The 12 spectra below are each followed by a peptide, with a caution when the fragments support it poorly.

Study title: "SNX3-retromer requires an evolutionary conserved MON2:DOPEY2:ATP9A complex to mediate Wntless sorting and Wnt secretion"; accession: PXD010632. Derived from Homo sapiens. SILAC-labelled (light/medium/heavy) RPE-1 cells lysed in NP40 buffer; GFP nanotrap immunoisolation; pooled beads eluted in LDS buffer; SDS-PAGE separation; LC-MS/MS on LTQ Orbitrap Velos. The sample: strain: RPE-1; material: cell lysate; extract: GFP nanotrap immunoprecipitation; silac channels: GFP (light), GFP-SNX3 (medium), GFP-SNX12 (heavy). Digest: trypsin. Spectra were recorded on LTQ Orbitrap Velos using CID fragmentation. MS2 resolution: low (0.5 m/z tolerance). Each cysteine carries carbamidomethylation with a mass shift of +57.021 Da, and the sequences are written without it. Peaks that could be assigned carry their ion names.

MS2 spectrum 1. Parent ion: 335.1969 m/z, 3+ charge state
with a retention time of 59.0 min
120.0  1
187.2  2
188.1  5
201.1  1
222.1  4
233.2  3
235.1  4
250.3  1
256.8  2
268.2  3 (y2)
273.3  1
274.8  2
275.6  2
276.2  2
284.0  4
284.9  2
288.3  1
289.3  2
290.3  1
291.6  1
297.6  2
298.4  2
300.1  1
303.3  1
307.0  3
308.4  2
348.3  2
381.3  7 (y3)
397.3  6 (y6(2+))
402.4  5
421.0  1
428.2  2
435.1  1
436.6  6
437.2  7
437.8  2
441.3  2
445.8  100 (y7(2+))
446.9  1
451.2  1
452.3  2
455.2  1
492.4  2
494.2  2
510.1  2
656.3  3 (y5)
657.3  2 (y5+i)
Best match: LPHFQLSR(+6) (more likely than not)

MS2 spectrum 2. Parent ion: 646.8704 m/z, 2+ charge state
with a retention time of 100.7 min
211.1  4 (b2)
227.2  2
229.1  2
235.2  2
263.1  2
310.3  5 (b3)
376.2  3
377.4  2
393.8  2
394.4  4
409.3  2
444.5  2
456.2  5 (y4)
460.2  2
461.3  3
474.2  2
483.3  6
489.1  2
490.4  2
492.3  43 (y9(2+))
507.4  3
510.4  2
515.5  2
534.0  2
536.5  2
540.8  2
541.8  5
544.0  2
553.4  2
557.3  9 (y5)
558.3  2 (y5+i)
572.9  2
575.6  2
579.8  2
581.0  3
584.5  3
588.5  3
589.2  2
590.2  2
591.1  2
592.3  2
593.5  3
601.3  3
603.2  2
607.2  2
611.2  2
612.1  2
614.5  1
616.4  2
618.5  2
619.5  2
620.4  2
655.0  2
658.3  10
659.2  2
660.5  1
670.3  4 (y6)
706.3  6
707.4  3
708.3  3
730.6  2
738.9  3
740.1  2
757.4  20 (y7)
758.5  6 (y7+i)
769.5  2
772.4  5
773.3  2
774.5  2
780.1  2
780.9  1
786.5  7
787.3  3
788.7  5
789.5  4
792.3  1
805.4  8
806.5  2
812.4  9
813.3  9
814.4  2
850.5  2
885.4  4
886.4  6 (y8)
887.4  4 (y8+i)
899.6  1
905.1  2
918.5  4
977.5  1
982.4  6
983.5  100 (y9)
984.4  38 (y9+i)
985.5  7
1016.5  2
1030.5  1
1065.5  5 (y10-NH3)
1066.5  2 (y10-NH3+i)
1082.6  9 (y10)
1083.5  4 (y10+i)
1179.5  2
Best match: LPVPESITGFAR(+6) (almost certain)
Calculated mass: 1291.7232 Da | Cleavages seen: 7 of 11 | Protein's organism: Homo sapiens

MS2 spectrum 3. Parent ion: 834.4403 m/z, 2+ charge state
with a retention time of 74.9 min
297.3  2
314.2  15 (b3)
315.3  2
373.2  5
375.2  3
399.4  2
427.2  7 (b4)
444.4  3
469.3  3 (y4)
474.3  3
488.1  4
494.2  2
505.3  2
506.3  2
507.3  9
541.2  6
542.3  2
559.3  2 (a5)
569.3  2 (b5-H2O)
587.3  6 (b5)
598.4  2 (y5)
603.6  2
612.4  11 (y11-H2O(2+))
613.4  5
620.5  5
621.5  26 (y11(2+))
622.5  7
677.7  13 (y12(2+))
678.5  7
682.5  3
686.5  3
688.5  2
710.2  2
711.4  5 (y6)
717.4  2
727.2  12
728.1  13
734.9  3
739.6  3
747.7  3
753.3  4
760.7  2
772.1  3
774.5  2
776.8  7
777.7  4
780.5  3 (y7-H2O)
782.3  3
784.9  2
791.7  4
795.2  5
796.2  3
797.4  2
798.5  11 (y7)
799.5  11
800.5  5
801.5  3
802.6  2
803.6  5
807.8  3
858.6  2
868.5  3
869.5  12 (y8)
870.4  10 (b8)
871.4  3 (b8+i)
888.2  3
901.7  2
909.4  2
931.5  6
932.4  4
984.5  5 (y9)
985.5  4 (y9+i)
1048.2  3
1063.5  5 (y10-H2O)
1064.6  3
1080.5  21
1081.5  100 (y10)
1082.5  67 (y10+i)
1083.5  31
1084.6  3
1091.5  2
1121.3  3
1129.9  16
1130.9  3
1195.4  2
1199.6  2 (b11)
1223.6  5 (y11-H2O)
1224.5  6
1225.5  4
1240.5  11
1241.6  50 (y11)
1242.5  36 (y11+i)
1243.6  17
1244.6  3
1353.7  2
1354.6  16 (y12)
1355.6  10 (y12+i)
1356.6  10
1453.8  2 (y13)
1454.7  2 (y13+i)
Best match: DVVICPDASLEDAK(+4)K(+4) (almost certain)
Calculated mass: 1666.8688 Da | Cleavages seen: 10 of 14 | Protein's organism: Homo sapiens

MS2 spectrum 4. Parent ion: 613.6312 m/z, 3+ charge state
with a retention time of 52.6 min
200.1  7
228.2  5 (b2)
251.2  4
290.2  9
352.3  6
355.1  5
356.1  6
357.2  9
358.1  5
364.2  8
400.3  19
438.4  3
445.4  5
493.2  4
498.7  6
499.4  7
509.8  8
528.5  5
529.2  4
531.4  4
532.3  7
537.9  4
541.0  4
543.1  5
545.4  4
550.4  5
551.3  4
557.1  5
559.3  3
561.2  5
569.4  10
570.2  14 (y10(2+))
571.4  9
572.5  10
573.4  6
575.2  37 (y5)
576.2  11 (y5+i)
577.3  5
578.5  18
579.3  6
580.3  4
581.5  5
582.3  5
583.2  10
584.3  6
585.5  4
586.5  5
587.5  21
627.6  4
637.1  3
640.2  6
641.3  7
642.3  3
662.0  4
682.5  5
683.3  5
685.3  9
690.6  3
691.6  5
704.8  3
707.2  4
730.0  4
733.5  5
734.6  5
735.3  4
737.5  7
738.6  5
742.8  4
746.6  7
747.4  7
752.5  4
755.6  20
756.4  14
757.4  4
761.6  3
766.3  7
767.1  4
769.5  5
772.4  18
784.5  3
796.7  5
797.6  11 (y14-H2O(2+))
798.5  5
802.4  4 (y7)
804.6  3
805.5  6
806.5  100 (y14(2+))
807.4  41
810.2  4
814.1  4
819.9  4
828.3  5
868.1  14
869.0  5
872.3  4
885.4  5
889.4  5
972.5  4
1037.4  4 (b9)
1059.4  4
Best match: NLTEQNSYSNIPHEGK(+8) (almost certain)
Calculated mass: 1837.8686 Da | Cleavages seen: 4 of 15

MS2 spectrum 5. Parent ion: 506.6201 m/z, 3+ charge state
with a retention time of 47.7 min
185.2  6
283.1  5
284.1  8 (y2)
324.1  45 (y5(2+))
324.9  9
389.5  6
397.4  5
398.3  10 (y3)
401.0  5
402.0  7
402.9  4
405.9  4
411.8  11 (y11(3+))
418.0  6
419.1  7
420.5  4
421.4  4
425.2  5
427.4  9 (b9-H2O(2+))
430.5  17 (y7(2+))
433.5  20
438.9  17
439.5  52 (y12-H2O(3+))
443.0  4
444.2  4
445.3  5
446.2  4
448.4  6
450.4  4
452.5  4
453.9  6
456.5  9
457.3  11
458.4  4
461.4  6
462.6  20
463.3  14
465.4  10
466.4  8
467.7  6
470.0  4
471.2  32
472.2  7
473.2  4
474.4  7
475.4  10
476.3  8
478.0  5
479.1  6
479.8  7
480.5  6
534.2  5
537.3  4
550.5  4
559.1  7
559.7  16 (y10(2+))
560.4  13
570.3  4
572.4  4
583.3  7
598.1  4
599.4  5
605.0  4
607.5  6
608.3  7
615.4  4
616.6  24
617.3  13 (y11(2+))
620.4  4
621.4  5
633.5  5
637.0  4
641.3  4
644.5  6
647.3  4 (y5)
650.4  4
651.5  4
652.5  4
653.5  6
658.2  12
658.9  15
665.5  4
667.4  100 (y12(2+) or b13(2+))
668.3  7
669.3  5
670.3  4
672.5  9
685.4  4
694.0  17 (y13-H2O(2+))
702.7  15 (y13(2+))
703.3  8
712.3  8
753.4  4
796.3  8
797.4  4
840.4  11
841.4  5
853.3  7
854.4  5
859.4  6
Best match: LATNTSAPDLK(+8)NVR(+10) (almost certain)
Calculated mass: 1516.8328 Da | Cleavages seen: 7 of 13 | Protein's organism: Homo sapiens

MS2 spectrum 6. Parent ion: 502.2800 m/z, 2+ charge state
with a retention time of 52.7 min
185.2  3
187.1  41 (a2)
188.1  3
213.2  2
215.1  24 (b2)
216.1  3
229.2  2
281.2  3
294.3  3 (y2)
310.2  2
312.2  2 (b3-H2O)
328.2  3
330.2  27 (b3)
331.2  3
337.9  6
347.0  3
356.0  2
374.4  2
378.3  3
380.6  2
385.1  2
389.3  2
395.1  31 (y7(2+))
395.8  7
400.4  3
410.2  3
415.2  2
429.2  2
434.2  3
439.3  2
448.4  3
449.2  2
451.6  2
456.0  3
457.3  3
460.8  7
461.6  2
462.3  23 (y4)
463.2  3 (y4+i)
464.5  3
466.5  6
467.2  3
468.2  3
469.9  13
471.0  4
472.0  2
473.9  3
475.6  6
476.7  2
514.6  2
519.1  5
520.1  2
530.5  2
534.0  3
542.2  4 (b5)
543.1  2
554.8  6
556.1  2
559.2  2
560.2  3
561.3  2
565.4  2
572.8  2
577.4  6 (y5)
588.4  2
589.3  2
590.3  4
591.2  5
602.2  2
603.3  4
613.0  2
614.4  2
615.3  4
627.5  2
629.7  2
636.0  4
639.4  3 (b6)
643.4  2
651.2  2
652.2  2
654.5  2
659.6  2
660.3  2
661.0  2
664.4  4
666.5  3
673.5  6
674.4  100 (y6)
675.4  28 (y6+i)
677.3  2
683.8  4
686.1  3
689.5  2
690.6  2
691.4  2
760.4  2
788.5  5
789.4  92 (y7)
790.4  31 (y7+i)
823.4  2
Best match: TLDPDPAIR(+6) (almost certain)
Calculated mass: 1002.5441 Da | Cleavages seen: 6 of 8 | Protein's organism: Homo sapiens

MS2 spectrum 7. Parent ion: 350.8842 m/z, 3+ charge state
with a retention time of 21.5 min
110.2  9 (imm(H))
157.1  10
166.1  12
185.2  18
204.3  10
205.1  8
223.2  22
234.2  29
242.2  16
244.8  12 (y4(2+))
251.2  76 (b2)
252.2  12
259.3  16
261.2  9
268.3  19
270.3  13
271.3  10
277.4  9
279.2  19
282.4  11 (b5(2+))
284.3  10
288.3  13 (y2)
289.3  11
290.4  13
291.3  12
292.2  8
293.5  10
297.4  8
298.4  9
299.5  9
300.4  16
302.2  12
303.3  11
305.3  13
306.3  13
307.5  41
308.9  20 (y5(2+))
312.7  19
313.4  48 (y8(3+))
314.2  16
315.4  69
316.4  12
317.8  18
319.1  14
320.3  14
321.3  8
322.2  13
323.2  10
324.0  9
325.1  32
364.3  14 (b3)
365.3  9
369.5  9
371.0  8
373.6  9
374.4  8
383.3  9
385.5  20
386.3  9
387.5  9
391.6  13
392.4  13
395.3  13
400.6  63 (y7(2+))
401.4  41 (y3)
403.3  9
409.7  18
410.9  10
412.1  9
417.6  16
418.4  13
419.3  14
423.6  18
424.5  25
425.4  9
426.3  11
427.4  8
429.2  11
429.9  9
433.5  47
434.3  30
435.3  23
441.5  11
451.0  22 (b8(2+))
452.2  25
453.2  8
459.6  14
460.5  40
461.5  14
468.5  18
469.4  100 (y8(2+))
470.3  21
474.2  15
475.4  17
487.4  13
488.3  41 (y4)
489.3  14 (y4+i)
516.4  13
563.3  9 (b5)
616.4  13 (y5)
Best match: IHLAQSLHK(+4) (almost certain)
Calculated mass: 1049.6284 Da | Cleavages seen: 8 of 8 | Protein's organism: Homo sapiens

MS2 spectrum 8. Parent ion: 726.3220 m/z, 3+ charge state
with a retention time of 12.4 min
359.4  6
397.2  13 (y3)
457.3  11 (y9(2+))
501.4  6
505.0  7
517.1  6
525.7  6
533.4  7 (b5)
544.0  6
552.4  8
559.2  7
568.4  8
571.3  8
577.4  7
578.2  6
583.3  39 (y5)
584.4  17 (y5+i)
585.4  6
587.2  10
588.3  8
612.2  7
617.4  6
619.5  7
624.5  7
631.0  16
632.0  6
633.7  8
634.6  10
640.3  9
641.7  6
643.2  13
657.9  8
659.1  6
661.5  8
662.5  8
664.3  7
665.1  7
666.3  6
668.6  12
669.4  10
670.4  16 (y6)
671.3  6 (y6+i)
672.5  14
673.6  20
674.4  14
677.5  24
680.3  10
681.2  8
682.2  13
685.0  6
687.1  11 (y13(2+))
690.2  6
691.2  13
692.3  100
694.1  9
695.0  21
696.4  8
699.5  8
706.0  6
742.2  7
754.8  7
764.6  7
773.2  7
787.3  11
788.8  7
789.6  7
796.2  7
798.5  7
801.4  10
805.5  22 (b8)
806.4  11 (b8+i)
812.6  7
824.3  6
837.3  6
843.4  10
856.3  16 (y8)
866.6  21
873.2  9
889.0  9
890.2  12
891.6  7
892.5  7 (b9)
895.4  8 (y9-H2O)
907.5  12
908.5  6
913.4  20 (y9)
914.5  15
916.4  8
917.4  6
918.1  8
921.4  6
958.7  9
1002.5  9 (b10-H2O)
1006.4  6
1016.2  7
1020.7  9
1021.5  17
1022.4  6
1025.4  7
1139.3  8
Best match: K(+4)GDVEGSQSQDEGEGSGESER(+6) (almost certain)
Calculated mass: 2175.9397 Da | Cleavages seen: 8 of 20 | Protein's organism: Homo sapiens

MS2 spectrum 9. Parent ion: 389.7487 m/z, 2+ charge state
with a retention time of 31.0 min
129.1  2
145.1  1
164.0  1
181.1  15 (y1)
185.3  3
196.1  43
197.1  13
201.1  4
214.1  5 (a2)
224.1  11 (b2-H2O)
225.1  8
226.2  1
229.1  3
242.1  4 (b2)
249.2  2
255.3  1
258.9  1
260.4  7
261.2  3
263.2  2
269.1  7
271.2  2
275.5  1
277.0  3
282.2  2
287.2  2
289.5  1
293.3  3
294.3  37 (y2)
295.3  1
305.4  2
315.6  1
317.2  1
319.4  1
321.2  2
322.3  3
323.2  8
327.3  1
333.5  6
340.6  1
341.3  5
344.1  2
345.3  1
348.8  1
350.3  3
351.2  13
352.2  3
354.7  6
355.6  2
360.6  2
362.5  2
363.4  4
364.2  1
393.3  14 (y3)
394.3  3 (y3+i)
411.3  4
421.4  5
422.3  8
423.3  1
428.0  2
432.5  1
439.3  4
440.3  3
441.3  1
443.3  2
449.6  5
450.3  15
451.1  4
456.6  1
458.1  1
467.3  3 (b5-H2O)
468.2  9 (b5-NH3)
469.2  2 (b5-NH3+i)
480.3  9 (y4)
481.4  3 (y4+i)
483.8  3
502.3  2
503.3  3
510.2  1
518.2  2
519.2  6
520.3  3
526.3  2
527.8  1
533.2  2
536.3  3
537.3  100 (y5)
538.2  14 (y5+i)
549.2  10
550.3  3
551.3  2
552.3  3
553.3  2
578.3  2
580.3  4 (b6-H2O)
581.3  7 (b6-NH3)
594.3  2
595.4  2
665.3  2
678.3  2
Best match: QIGSVIR(+6) (almost certain)
Calculated mass: 777.4804 Da | Cleavages seen: 5 of 6 | Protein's organism: Homo sapiens

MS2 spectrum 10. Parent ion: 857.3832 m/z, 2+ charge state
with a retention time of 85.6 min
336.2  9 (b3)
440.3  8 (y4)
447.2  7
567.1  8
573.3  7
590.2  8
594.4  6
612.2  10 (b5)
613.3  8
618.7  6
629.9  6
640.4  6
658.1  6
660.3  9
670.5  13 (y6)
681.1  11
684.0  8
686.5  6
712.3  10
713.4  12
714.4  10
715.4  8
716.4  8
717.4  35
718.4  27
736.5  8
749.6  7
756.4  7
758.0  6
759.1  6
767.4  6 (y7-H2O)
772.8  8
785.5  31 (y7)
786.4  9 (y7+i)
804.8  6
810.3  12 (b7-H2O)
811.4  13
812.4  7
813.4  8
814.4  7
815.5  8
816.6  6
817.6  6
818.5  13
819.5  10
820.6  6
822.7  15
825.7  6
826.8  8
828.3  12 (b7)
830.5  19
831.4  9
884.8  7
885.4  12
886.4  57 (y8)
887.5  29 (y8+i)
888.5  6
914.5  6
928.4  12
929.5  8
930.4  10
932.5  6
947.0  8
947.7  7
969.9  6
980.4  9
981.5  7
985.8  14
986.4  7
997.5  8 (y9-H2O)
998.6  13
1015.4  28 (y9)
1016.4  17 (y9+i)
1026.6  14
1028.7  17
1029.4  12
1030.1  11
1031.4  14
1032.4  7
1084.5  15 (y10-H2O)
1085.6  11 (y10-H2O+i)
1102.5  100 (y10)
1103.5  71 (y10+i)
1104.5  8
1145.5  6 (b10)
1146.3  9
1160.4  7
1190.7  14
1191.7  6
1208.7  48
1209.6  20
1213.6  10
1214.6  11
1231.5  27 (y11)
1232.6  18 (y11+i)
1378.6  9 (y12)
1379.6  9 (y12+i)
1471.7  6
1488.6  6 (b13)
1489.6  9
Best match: GYDFESETDTETIAK(+8) (almost certain)
Calculated mass: 1712.7508 Da | Cleavages seen: 10 of 14 | Protein's organism: Homo sapiens

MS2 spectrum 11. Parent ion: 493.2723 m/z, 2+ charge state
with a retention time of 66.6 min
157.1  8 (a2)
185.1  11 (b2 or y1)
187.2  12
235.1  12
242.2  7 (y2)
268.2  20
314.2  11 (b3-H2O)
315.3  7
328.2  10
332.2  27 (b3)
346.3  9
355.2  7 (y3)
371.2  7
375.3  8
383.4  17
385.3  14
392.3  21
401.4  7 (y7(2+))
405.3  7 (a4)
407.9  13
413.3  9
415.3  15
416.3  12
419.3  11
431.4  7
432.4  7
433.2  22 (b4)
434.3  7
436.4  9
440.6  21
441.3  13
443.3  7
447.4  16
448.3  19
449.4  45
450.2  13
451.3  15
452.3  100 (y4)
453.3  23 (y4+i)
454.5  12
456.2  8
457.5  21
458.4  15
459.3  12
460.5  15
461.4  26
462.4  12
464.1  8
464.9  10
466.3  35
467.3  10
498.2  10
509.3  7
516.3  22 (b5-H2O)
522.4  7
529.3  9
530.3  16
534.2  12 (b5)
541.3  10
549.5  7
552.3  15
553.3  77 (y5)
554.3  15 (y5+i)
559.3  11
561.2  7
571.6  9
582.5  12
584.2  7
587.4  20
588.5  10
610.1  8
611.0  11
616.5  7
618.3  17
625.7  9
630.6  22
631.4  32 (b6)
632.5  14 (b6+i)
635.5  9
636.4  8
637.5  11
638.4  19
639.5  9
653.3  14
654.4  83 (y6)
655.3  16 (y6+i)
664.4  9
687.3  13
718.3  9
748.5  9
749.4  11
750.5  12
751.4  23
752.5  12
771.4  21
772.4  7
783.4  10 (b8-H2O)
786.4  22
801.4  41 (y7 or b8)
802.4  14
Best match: SPFTTPIGR(+10) (almost certain)
Calculated mass: 984.5268 Da | Cleavages seen: 6 of 8 | Protein's organism: Homo sapiens

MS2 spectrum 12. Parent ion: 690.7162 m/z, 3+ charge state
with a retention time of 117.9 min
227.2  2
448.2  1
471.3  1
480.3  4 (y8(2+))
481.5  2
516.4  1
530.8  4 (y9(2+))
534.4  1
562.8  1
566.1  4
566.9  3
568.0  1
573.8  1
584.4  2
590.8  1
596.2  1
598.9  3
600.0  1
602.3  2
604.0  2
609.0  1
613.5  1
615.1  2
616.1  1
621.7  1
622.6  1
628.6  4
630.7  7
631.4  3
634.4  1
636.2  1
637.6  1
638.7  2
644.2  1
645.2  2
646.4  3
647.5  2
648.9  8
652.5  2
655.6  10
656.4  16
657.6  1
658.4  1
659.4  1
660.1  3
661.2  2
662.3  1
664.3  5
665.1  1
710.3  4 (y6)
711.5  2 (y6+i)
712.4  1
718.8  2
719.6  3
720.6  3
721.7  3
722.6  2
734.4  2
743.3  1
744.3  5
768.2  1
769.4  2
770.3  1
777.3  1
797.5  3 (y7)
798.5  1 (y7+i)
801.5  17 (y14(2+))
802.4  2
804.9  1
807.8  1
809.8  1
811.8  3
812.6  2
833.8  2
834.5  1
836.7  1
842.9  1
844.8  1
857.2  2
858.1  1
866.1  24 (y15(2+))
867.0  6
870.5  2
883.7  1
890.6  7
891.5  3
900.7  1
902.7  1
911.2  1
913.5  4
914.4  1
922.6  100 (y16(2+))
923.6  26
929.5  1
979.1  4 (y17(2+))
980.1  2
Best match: IIIEDLLEATR(+6)SPEVGM(ox)R(+6) (almost certain)
Calculated mass: 2069.1229 Da | Cleavages seen: 8 of 17 | Protein's organism: Homo sapiens